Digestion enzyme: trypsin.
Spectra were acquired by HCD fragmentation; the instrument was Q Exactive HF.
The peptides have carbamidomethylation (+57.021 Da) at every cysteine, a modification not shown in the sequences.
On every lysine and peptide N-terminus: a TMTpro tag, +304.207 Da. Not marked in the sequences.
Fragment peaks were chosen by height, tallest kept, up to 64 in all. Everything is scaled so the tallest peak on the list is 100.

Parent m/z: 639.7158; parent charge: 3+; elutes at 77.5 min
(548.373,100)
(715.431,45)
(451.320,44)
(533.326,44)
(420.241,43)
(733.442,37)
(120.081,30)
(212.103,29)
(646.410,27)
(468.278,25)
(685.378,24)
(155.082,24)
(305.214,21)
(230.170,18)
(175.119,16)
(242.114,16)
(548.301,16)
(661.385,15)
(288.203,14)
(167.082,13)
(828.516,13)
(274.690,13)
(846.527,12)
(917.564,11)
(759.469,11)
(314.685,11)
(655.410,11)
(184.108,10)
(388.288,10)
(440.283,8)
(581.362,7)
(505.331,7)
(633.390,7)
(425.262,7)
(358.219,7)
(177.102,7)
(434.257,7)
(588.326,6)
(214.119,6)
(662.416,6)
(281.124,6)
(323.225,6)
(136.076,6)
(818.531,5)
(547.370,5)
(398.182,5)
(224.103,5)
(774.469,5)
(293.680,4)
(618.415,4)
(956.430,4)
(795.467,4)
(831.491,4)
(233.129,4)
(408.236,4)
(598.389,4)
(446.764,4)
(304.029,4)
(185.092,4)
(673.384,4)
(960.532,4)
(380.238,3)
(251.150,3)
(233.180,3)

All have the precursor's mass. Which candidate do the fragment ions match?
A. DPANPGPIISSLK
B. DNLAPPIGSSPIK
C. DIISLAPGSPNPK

C
Matched b and y fragment ions: 3 for A, 2 for B and 12 for C.

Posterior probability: 99%
Explained peaks: 155.082 internal PG; 167.082 internal SP-H2O; 184.108 internal PN-CO; 185.092 internal SP; 212.103 internal PN; 224.103 internal PGS-H2O; 242.114 internal PGS; 274.690 y2++; 305.214 tag ion; 380.238 y4++; 420.241 b1; 451.320 y1; 505.331 a2; 533.326 b2; 548.373 y2; 618.415 a3; 646.410 b3; 662.416 y3; 715.431 b4-H2O; 733.442 b4; 759.469 y4; 818.531 a5; 828.516 b5-H2O; 846.527 b5; 917.564 b6